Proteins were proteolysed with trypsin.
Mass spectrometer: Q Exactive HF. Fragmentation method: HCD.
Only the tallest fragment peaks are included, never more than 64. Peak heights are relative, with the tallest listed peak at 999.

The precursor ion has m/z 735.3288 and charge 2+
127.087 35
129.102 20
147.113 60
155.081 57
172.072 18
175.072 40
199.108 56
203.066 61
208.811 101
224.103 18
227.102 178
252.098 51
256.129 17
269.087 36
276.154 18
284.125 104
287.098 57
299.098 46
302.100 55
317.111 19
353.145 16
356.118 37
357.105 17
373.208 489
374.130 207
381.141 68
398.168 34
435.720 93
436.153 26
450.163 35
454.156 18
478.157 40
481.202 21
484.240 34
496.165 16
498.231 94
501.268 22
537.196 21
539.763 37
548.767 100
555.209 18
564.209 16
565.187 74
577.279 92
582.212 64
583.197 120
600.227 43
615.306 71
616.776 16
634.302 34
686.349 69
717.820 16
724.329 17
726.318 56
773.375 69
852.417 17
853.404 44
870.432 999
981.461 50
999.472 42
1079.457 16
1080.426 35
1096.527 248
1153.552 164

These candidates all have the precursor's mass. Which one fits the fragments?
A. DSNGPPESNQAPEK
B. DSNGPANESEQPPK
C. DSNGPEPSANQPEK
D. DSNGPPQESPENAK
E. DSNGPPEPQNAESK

C
For the b and y ions, the match counts are 14 for A, 10 for B, 19 for C, 10 for D and 11 for E.

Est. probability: 99%
Fragment matches: internal GP-CO at 127.09, y1-H2O at 129.10, y1 at 147.11, internal GP at 155.08, internal NG at 172.07, a2 at 175.07, internal PE-CO at 199.11, b2 at 203.07, internal PE at 227.10, internal PSA at 256.13, y2 at 276.15, internal GPE at 284.13, b3-H2O at 299.10, b3 at 317.11, b4-H2O at 356.12, b4-NH3 at 357.11, y3 at 373.21, b4 at 374.13, internal NGPE at 398.17, y8 2+ at 435.72, b5-NH3 at 454.16, y4-NH3 at 484.24, internal PSANQ at 498.23, y4 at 501.27, y10-H2O 2+ at 539.76, y10 2+ at 548.77, y11 2+ at 577.28, b6-H2O at 582.21, b6-NH3 at 583.20, b6 at 600.23, y5 at 615.31, y12 2+ at 634.30, y6 at 686.35, prec-H2O 2+ at 726.32, y7 at 773.38, y8-H2O at 852.42, y8-NH3 at 853.40, y8 at 870.43, y9-H2O at 981.46, y9 at 999.47, b11-NH3 at 1080.43, y10 at 1096.53, y11 at 1153.55